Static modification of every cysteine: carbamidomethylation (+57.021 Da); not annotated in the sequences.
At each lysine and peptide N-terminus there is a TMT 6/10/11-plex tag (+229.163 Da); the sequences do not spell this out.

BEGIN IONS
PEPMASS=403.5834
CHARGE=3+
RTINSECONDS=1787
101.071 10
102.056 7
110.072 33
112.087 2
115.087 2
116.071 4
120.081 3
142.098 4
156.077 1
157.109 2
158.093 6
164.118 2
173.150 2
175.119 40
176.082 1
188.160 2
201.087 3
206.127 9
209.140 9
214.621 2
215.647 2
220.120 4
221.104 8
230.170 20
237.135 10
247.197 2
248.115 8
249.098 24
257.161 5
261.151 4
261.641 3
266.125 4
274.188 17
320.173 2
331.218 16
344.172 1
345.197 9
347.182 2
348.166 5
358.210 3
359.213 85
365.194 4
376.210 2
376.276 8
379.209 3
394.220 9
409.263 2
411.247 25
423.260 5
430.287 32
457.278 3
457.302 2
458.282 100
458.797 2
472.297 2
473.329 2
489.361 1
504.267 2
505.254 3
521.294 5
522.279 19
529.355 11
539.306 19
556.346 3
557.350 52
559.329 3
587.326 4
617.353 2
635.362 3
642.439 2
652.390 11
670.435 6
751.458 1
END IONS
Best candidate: EVVLQHVR (confidence 99%)
Modified residues: only the fixed ones; Molecular formula: C51[13C]4H94N15[15N]O14; Theoretical neutral mass: 1207.7240 Da; Error: +3.6 ppm; Source protein: Thrombomodulin (Thbd, P15306); Neutral mass: 1207.728 Da; Residues whose order the peaks leave open: none
Fragment ions:
101.071  Imm-Q
102.056  Imm-E
110.072  Imm-H
112.087  Imm-R-NH3
157.109  y1-H2O
158.093  y1-NH3
175.119  y1
206.127  y3++
209.140  int. HV-CO
230.170  whole tag
237.135  int. HV
257.161  y2-NH3
261.641  y4-NH3++
266.125  int. QH
274.188  y2
331.218  a1
359.213  b1
365.194  int. QHV
379.209  int. LQH
394.220  y3-NH3
411.247  y3
430.287  a2
458.282  b2
521.294  y4-H2O
522.279  y4-NH3
529.355  a3
539.306  y4
557.350  b3
635.362  y5-NH3
642.439  a4
652.390  y5
670.435  b4
751.458  y6

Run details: Sample from Mus musculus. Conditions of this sample: material: skeletal muscle. Digestion enzyme: trypsin. Mass spectrometer used: Q Exactive HF.